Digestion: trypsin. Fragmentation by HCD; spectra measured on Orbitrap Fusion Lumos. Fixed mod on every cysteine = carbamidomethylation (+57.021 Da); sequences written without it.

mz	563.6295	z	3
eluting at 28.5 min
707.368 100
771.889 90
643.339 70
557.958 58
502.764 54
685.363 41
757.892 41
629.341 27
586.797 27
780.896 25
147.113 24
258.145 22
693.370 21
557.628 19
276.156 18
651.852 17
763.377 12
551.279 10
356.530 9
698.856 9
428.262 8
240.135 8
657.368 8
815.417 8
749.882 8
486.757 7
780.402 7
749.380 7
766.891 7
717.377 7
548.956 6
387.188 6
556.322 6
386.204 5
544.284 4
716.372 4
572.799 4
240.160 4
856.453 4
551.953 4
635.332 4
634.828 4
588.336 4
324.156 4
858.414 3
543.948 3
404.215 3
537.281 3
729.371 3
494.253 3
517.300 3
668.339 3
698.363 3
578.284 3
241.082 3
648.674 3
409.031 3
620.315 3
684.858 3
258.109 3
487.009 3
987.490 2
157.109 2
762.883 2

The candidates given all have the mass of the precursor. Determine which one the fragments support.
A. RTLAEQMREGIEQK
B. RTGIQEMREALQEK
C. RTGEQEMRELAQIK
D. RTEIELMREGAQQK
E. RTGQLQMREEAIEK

B, namely RTGIQEMREALQEK. Matched fragment ions of the b and y series: 8 for A, 18 for B, 4 for C, 5 for D and 8 for E.

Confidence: 99%
Annotation: 147.113 [y1], 276.156 [y2], 404.215 [y3], 517.300 [y4], 588.336 [y5], 717.377 [y6], 502.764 [y8^2+], 716.372 [y12^2+], 766.891 [y13^2+], 428.262 [b4], 556.322 [b5], 685.363 [b6], 486.757 [b8^2+], 551.279 [b9^2+], 586.797 [b10^2+], 643.339 [b11^2+], 707.368 [b12^2+], 771.889 [b13^2+], 258.145 [y2-H2O], 386.204 [y3-H2O], 387.188 [y3-NH3], 856.453 [y7-NH3], 987.490 [y8-NH3], 494.253 [y8-NH3^2+], 757.892 [y13-H2O^2+], 668.339 [b6-NH3], 578.284 [b10-NH3^2+], 634.828 [b11-NH3^2+], 698.363 [b12-H2O^2+], 698.856 [b12-NH3^2+], 762.883 [b13-H2O^2+], 763.377 [b13-NH3^2+], 657.368 [a6], 557.628 [parent-H2O^3+], 557.958 [parent-NH3^3+], 258.109 [QE internal], 635.332 [b11-NH3^2+ isotope]